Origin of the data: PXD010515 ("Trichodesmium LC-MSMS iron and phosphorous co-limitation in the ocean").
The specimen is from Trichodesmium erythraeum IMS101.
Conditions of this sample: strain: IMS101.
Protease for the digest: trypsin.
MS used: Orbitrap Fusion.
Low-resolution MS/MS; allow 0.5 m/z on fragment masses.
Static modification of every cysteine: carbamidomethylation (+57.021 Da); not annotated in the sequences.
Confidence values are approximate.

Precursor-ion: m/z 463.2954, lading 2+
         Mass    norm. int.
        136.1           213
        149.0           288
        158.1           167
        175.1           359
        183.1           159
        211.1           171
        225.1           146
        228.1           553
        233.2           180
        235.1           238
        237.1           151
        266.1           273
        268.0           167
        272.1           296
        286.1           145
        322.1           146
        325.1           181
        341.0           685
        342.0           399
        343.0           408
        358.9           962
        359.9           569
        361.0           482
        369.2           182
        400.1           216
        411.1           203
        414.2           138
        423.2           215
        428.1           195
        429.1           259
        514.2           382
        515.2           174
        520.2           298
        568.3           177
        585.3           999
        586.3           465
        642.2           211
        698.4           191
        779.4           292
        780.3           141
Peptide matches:
#1 LNLPISIR (strong, 90%)
Modified residues: none
Formula: C42H76N12O11
Protein: Glycosyl transferase, family 2 (Tery_4771, Q10VK0)
Residues: 942-949
Species: Trichodesmium erythraeum
Observed mass: 924.576 Da
Order taken from the database: L1-N2, P4-I7
Assigned peaks:
158.1 → y1-NH3
175.1 → y1
211.1 → b2-NH3
228.1 → b2
568.3 → y5-NH3
585.3 → y5
586.3 → y5 M+1
698.4 → y6